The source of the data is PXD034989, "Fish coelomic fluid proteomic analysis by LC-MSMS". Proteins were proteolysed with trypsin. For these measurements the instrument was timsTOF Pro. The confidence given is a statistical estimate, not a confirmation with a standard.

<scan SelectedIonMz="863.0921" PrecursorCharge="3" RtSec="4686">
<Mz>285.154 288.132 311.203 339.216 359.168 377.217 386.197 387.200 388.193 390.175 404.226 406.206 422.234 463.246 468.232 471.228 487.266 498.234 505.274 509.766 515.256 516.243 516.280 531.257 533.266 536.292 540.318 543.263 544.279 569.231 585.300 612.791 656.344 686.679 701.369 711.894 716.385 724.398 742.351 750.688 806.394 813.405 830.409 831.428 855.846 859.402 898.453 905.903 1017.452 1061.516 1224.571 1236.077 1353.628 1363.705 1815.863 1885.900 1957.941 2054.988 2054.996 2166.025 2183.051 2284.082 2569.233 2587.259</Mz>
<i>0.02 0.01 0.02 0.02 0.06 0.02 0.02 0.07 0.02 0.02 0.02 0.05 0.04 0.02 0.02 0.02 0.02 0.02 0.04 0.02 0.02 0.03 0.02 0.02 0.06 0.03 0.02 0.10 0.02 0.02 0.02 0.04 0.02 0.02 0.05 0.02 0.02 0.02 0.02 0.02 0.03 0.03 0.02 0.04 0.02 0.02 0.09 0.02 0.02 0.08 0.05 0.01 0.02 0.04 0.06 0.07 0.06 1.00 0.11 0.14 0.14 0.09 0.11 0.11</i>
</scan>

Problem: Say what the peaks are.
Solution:
* 406.206 = y3 +C(cam)VK
* 543.263 = y4 +H
* 656.344 = y5 +I
* 898.453 = y7 +NQ
* 1061.516 = y8 +Y
* 531.257 = y8++
* 1224.571 = y9 +Y
* 612.791 = y9++
* 1353.628 = y10 +E
* 1815.863 = y14
* 1957.941 = y16 +AA
* 2054.996 = y17 +P
* 2183.051 = y18 +Q
* 2284.082 = y19 +T
* 533.266 = b5
* 701.369 = b7 +PA
* 1363.705 = b13
* 806.394 = y12-H2O++
* 2166.025 = y18-NH3
* 1236.077 = y21-NH3++
* 387.200 = b4-H2O
* 515.256 = b5-H2O
* 516.243 = b5-NH3
* 505.274 = a5
* 2587.259 = parent
* 569.231 = int(YYNQ)

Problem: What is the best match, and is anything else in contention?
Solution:
1. VGFTQPAAVSIYEYYNQIHC(cam)VK (prob. 99%)

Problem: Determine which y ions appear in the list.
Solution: y3, y4, y5, y7, y8, y9, y10, y14, y16, y17, y18 and y19.

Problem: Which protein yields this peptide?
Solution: Complement C3-like (LOC116064053, A0A8D0AA77, Sander lucioperca), residues 1454 to 1475.

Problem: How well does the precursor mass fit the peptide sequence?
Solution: Computed m/z 863.0932, giving -1.2 ppm error.